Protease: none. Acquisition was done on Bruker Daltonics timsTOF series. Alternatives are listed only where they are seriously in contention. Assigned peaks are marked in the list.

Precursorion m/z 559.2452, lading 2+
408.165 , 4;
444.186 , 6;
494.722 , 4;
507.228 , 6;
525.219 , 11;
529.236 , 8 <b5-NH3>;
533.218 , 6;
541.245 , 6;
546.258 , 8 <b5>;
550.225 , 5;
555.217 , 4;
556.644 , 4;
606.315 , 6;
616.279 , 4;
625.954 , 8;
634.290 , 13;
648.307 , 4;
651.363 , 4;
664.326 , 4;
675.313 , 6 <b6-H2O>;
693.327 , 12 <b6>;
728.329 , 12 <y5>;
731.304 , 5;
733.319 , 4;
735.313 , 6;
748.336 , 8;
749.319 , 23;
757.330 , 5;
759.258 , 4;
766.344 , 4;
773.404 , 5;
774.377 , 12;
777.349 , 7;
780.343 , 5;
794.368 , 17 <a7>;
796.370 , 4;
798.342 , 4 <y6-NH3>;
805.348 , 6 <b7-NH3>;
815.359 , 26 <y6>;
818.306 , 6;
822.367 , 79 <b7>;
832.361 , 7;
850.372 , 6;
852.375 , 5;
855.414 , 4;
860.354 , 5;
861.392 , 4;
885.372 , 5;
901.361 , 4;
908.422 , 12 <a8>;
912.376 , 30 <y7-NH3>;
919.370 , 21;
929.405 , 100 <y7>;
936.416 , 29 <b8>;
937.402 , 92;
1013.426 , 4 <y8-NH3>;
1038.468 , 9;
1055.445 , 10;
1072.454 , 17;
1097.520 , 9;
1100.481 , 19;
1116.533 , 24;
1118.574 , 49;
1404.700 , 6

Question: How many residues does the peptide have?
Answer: It contains 9 residues.

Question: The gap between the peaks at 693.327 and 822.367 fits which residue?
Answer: The difference is 129.040, which corresponds to glutamate (E), residue mass 129.043.

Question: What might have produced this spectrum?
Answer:
1) STNSRFENY (near certain)

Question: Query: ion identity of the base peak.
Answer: That peak, m/z 929.405, is y7: the last 7 residues (NSRFENY), charge 1+.

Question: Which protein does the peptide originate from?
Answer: Heterogeneous nuclear ribonucleoprotein U-like protein 1 (HNRNPUL1, Q9BUJ2), residues 311 to 319.

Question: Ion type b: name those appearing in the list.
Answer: b5, b6, b7 and b8.

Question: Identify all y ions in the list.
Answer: y5, y6 and y7.